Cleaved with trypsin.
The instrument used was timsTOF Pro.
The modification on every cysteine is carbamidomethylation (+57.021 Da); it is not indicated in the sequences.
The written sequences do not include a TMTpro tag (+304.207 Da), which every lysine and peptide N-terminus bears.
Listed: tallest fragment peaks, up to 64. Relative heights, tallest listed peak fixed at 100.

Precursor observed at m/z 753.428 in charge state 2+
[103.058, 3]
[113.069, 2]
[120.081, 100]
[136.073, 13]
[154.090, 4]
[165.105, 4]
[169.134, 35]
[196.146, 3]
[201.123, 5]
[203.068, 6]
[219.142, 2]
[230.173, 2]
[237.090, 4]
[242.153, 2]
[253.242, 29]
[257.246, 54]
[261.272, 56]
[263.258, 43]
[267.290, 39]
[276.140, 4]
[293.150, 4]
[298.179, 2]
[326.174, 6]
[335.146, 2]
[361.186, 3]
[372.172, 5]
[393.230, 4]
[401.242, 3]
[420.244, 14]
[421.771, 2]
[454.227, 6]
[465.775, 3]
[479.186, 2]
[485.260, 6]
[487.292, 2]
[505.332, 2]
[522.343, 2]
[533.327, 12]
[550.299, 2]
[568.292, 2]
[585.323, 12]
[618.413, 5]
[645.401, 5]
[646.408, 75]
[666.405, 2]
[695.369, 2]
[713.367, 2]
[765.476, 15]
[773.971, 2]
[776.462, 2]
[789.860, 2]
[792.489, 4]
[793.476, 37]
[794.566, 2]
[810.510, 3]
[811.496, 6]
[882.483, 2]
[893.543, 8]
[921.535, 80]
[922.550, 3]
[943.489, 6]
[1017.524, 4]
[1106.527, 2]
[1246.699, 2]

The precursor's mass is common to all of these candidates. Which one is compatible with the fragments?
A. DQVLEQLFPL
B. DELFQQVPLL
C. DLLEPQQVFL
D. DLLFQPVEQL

D, which is DLLFQPVEQL.

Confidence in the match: confident
Matched peaks: 585.323 y5; 420.244 b1; 533.327 b2; 646.408 b3; 793.476 b4; 921.535 b5; 1246.699 b8; 372.172 y3-NH3; 568.292 y5-NH3; 695.369 y6-H2O; 505.332 a2; 618.413 a3; 893.543 a5; 454.227 int. QPVE; 120.081 imm(F)